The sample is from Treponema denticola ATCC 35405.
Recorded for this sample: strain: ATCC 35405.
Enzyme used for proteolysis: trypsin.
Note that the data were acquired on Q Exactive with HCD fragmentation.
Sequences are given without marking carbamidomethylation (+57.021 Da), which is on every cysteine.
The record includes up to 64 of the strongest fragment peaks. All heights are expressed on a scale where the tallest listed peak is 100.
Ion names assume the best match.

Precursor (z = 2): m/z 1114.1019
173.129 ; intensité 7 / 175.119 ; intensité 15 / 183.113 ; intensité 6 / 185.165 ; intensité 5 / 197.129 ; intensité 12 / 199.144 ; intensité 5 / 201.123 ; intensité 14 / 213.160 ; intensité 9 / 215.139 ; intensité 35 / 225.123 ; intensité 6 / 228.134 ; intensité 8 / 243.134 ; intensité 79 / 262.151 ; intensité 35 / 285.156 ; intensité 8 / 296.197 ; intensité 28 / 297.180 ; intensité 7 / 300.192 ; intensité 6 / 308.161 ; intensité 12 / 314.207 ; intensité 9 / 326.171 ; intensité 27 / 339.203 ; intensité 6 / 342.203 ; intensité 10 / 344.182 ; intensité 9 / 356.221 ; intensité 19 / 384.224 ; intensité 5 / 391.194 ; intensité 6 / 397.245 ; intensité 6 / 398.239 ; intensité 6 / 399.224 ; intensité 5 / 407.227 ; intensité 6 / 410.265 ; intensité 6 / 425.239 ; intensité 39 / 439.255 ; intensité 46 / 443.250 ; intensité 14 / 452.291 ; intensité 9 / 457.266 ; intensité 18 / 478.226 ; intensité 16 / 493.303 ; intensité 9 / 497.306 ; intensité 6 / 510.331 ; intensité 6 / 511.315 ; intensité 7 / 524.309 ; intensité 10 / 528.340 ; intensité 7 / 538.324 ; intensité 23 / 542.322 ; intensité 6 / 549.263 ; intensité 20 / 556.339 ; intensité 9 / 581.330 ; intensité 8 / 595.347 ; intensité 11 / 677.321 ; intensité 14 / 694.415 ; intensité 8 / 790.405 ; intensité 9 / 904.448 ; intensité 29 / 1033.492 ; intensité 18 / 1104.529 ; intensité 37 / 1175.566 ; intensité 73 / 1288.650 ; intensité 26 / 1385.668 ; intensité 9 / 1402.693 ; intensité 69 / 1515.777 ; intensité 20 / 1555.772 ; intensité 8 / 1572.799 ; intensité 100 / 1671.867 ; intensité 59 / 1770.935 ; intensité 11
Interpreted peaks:
1572.799  y15
243.134  b2
1175.566  y11
1402.693  y13
1671.867  y16
439.255  b4-H2O
1104.529  y10
215.139  a2
262.151  y2
904.448  y8
296.197  int(LTV-H2O)
326.171  int(ELT-H2O)
1288.650  y12
538.324  b5-H2O
1515.777  y14
549.263  y5
356.221  b3
1033.492  y9
457.266  b4
478.226  y4
175.119  y1
201.123  int(TV)
443.250  int(ELTV)
677.321  y6
1770.935  y17
344.182  int(ELT)
790.405  y7
1385.668  y13-NH3
556.339  b5
314.207  int(LTV)
694.415  b7-H2O
1555.772  y15-NH3
228.134  int(IN)
285.156  int(GIN)
173.129  int(TV-CO)
528.340  a5
225.123  b2-H2O
398.239  int(GINI)
300.192  int(TVV)
183.113  int(TV-H2O)
391.194  y3
384.224  int(VGIN)
199.144  int(VV)
Assignment: LELTVVGINIAAENLQASESR (confident, 99%)
PTMs: none; Chemical formula: C95H163N27O34; Calculated monoisotopic mass: 2226.1856 Da; Precursor error: +1.6 ppm; Backbone bonds with an ion: 19 of 20; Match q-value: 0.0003; Species: Treponema denticola; Precursor neutral mass: 2226.189 Da